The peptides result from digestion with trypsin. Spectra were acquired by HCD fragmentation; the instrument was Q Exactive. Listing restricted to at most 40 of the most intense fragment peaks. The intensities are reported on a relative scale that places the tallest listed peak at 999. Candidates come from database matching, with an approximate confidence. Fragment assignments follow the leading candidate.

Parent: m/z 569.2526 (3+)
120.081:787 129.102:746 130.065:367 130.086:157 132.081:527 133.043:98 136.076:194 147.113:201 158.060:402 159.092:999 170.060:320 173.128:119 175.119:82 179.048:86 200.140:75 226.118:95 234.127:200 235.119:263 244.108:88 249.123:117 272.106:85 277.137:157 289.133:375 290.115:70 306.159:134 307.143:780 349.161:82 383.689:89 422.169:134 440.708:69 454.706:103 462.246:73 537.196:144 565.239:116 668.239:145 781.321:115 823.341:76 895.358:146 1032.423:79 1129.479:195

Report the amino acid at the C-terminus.
The residue is lysine (K).

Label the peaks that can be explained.
120.081 is imm F, 129.102 is y1-H2O, 130.086 is y1-NH3, 133.043 is imm C(cam), 147.113 is y1, 159.092 is imm W, 235.119 is internal-PH, 289.133 is y2-H2O, 290.115 is y2-NH3, 306.159 is a2, 307.143 is y2, 349.161 is internal-PHN, 422.169 is y3, 454.706 is b7-NH3(2+), 462.246 is internal-PHNL, 537.196 is y4, 565.239 is y9(2+), 668.239 is y5, 781.321 is y6, 895.358 is y7, 1032.423 is y8, 1129.479 is y9

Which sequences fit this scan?
WFDKPHNLMDDC(+57.02)K, 99%

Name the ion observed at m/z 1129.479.
The annotation at m/z 1129.479 is y9, which stands for the last 9 residues (PHNLMDDCK), charge 1+.